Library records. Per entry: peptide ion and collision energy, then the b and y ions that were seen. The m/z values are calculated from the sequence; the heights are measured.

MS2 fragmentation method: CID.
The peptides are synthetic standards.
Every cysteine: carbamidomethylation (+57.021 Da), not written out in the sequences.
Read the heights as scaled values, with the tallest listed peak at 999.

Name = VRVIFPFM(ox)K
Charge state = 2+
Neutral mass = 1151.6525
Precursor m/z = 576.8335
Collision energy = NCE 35
m/z,интенсивность,отнесение
256.177,65,b2
294.148,162,y2
355.245,38,b3
356.729,119,b6++
430.263,85,b7++
441.217,92,y3
468.329,292,b4
503.781,79,b8++
527.299,25,y8++
538.269,644,y4
615.398,999,b5
685.338,206,y5
712.450,58,b6
798.422,22,y6
859.519,529,b7
897.490,83,y7
1006.554,283,b8
END

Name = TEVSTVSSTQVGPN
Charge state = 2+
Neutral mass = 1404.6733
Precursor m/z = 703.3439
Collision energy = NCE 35
m/z,интенсивность,отнесение
230.114,38,y2
231.098,48,b2
287.135,95,y3
330.166,57,b3
386.203,81,y4
514.262,77,y5
518.246,51,b5
615.310,146,y6
617.314,559,b6
789.374,999,y8
791.378,50,b8
888.442,94,y9
892.426,47,b9
989.490,43,y10
1020.484,132,b10
1076.522,108,y11
1119.553,242,b11
1176.574,42,b12
1273.627,17,b13
END

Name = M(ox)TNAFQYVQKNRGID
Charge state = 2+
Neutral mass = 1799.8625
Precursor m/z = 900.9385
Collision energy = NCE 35
m/z,интенсивность,отнесение
304.150,1,y3
363.133,52,b3
434.170,228,b4
460.251,180,y4
465.262,40,y8++
546.793,25,y9++
574.294,627,y5
581.239,133,b5
614.295,18,b10++
671.316,202,b11++
684.357,139,y11++
702.389,475,y6
709.297,117,b6
719.875,206,y12++
749.367,469,b12++
776.897,497,y13++
777.878,222,b13++
827.421,150,y14++
830.448,750,y7
834.420,999,b14++
872.361,364,b7
929.516,597,y8
971.429,195,b8
1092.580,772,y9
1099.488,121,b9
1220.638,517,y10
1227.583,58,b10
1341.626,77,b11
1367.707,400,y11
1438.744,132,y12
1497.727,3,b12
1552.787,89,y13
END

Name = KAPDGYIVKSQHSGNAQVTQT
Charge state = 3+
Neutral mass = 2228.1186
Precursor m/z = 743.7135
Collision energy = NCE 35
m/z,интенсивность,отнесение
248.124,25,y2
297.192,6,b3
349.172,43,y3
373.198,6,b7++
412.219,59,b4
448.240,20,y4
469.241,11,b5
530.295,11,b10++
576.299,27,y5
585.779,29,y11++
629.295,29,y12++
632.304,34,b6
647.336,21,y6
662.854,116,b12++
693.342,43,y13++
706.370,46,b13++
734.881,281,b14++
745.388,4,b7
761.379,6,y7
791.902,52,b15++
799.418,8,y15++
818.400,27,y8
827.421,125,b16++
844.456,52,b8
891.450,335,b17++
905.432,25,y9
909.461,126,y17++
940.984,999,b18++
966.974,16,y18++
972.551,29,b9
991.508,619,b19++
1015.500,466,y19++
1051.019,211,y20++
1055.537,79,b20++
1059.583,6,b10
1170.550,4,y11
1187.642,4,b11
1257.582,12,y12
1324.701,1,b12
1385.677,2,y13
1411.733,1,b13
1484.745,1,y14
1582.797,1,b15
1932.941,1,y18
END

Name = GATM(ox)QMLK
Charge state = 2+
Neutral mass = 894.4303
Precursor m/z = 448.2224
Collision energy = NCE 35
m/z,интенсивность,отнесение
129.066,159,b2
147.113,567,y1
230.114,79,b3
260.152,267,y4++
260.197,267,y2
333.669,105,y5++
377.149,124,b4
384.193,999,y6++
391.237,324,y3
419.712,148,y7++
505.208,82,b5
519.296,129,y4
636.248,224,b6
666.331,121,y5
749.332,443,b7
767.379,511,y6
838.416,4,y7
END

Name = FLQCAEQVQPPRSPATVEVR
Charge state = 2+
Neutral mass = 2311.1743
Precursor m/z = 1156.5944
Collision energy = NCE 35
m/z,интенсивность,отнесение
389.218,25,b3
403.230,30,y3
502.298,110,y4
549.249,21,b4
556.315,20,y10++
603.346,79,y5
604.841,108,y11++
620.286,39,b5
668.870,68,y12++
674.383,46,y6
718.404,72,y13++
749.329,109,b6
771.380,561,b13++
771.436,561,y7
782.434,999,y14++
846.955,96,y15++
855.425,54,b15++
858.468,536,y8
877.387,218,b7
882.474,291,y16++
955.483,51,b17++
962.489,221,y17++
976.456,423,b8
1014.569,39,y9
1020.004,89,b18++
1026.518,121,y18++
1069.539,110,b19++
1104.514,361,b9
1111.622,724,y10
1201.567,22,b10
1208.675,440,y11
1336.733,47,y12
1435.802,38,y13
1454.721,486,b12
1541.753,230,b13
1563.860,21,y14
1638.806,19,b14
1692.903,30,y15
1709.843,52,b15
1763.940,17,y16
1810.891,54,b16
1909.959,108,b17
END

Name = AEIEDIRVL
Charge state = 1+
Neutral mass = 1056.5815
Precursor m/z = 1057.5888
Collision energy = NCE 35
m/z,интенсивность,отнесение
314.171,2,b3
387.271,75,y3
443.214,8,b4
500.355,999,y4
558.241,28,b5
615.382,96,y5
671.325,32,b6
744.425,16,y6
827.426,268,b7
857.509,457,y7
926.494,126,b8
986.552,5,y8
END

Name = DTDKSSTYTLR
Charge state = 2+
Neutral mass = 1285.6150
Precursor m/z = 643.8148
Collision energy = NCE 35
m/z,интенсивность,отнесение
217.082,12,b2
288.203,16,y2
327.184,12,y5++
332.109,18,b3
368.161,2,b7++
389.251,65,y3
414.217,10,y7++
460.204,58,b4
478.264,345,y8++
500.217,1,b9++
535.777,171,y9++
547.236,94,b5
552.314,107,y4
586.301,593,y10++
653.362,106,y5
735.316,10,b7
740.394,412,y6
827.426,999,y7
898.379,9,b8
955.521,64,y8
999.427,6,b9
1070.548,49,y9
1112.511,18,b10
1171.595,1,y10
END

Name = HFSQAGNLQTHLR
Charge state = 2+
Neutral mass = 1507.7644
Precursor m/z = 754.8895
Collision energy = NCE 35
m/z,интенсивность,отнесение
285.135,349,b2
288.203,32,y2
372.167,54,b3
384.230,6,y6++
425.262,83,y3
428.209,48,b8++
441.251,29,y7++
492.238,14,b9++
500.225,84,b4
505.281,25,y9++
526.310,183,y4
569.310,32,y10++
571.262,181,b5
611.292,46,b11++
612.826,117,y11++
628.284,44,b6
654.368,334,y5
667.834,30,b12++
686.360,497,y12++
742.327,195,b7
767.452,94,y6
855.411,282,b8
881.495,76,y7
938.517,413,y8
983.469,81,b9
1009.554,280,y9
1084.517,51,b10
1137.612,219,y10
1221.576,49,b11
1224.644,999,y11
1334.660,99,b12
1371.713,79,y12
END

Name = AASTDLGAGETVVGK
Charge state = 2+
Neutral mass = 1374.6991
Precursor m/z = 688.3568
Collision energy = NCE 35
m/z,интенсивность,отнесение
204.134,71,y2
230.114,11,b3
303.203,160,y3
331.161,12,b4
345.195,2,y7++
402.271,73,y4
409.224,3,y9++
446.188,85,b5
465.766,8,y10++
503.319,136,y5
523.280,104,y11++
559.272,203,b6
573.804,36,y12++
616.294,76,b7
617.320,203,y13++
632.361,94,y6
652.838,55,y14++
744.352,29,b9
760.420,230,y8
817.441,999,y9
873.395,58,b10
930.525,318,y10
974.443,39,b11
1045.552,205,y11
1073.511,88,b12
1146.600,56,y12
1172.579,271,b13
1229.601,21,b14
1233.632,41,y13
1304.669,1,y14
END

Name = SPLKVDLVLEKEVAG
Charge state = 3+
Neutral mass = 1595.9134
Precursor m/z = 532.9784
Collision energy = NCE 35
m/z,интенсивность,отнесение
185.092,7,b2
246.145,5,y3
252.145,1,y5++
263.173,1,b5++
298.176,7,b3
316.666,6,y6++
320.687,2,b6++
373.208,422,y7++
375.187,9,y4
377.229,37,b7++
422.742,26,y8++
426.763,283,b8++
479.284,7,y9++
483.305,331,b9++
503.282,95,y5
525.340,8,b5
547.826,45,b10++
586.332,2,y11++
611.874,27,b11++
632.325,332,y6
640.366,14,b6
650.380,7,y12++
676.395,131,b12++
706.922,30,y13++
725.929,999,b13++
745.409,377,y7
753.451,170,b7
755.448,11,y14++
761.448,629,b14++
844.477,10,y8
852.519,279,b8
957.562,1,y9
965.603,16,b9
1072.589,1,y10
1094.646,9,b10
END